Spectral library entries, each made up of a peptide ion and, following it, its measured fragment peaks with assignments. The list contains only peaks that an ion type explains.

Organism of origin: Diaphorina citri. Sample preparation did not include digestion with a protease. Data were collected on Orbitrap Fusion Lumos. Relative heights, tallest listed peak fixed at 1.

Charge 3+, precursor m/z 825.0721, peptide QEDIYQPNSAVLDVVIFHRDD
101.071|0.23 [a1]
110.071|0.53 [imm. H]
136.076|0.69 [imm. Y]
212.103|0.59 [internal PN]
230.113|0.34 [a2]
241.081|0.39 [b2-NH3]
258.111|0.36 [b2]
281.123|0.30 [internal PNS-H2O]
292.128|0.45 [internal YQ]
299.134|0.42 [internal PNS]
355.123|0.49 [b3-H2O]
356.107|0.60 [b3-NH3]
370.171|0.48 [internal PNSA]
373.135|0.64 [b3]
405.170|0.33 [y3]
468.205|0.30 [b4-H2O]
469.197|0.36 [b4-NH3]
486.216|0.31 [b4]
542.231|0.58 [y4]
689.299|1.00 [y5]
759.331|0.56 [b6-H2O]
777.339|0.21 [b6]
802.384|0.93 [y6]
848.936|0.93 [y15++]
901.452|0.84 [y7]
903.958|0.37 [y16-H2O++]
904.458|0.55 [y16-NH3++]
1000.520|0.70 [y8]
1115.549|0.83 [y9]
1228.630|0.97 [y10]
1327.699|0.40 [y11]
Match confidence: 0.99

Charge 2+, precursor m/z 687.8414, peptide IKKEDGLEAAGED
102.055|0.39 [imm. E]
242.187|0.23 [b2]
245.077|1.00 [y2-H2O]
258.110|0.55 [internal AGE]
302.100|0.18 [y3-H2O]
320.107|0.34 [y3]
329.146|0.21 [internal EAAG]
391.146|0.21 [y4]
492.776|0.22 [b9++]
528.289|0.23 [b10++]
621.322|0.71 [b12++]
671.379|0.22 [b6]
678.838|0.44 [precursor-H2O++]
784.450|0.46 [b7]
913.495|0.56 [b8]
967.491|0.17 [b9-NH3]
984.542|0.63 [b9]
1055.588|0.66 [b10]
1112.606|0.36 [b11]
Match confidence: 0.99

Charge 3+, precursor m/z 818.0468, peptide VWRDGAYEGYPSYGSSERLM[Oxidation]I
102.055|0.06 [imm. E]
136.076|1.00 [imm. Y]
157.097|0.14 [internal PS-CO]
167.081|0.10 [internal PS-H2O]
185.092|0.18 [internal PS]
233.129|0.04 [internal YP-CO]
261.123|0.05 [internal YP]
517.734|0.05 [b9++]
596.300|0.06 [b5-H2O]
628.302|0.26 [y11++]
685.338|0.07 [b6]
764.397|0.09 [y6]
844.454|0.18 [y8-CH4SO]
848.406|0.07 [b7]
851.427|0.11 [y7]
908.450|0.32 [y8]
949.452|0.05 [a8]
977.450|0.11 [b8]
1006.476|0.05 [a9]
1007.509|0.12 [y9-CH4SO]
1034.469|0.46 [b9]
1071.511|0.17 [y9]
1094.541|0.10 [y10-CH4SO]
1158.548|0.18 [y10]
1169.535|0.44 [a10]
1191.601|0.24 [y11-CH4SO]
1197.532|0.43 [b10]
1255.597|0.27 [y11]
Match confidence: 0.99